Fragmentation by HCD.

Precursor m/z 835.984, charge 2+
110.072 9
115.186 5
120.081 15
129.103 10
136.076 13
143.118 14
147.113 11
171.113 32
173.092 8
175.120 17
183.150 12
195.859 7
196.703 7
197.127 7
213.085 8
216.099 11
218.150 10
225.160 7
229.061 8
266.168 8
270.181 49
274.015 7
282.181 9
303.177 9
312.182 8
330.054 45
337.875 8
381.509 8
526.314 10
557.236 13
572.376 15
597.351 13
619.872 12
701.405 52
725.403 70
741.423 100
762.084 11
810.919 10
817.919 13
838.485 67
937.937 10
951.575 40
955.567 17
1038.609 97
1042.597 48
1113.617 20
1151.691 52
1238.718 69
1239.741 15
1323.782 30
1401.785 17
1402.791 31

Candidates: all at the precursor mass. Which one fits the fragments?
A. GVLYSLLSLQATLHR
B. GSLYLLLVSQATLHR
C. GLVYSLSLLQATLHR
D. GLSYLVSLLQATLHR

C
Matched fragment ions of the b and y series: 13 for A, 5 for B, 15 for C and 9 for D.

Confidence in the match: 99%
What each peak is: {"110.072": "Imm-H", "136.076": "Imm-Y", "143.118": "a2", "171.113": "b2", "173.092": "internal AT", "175.120": "y1", "270.181": "b3", "312.182": "y2", "526.314": "y4", "597.351": "y5", "619.872": "y11 2+", "701.405": "y12 2+", "725.403": "y6", "838.485": "y7", "951.575": "y8", "1038.609": "y9", "1151.691": "y10", "1238.718": "y11", "1401.785": "y12"}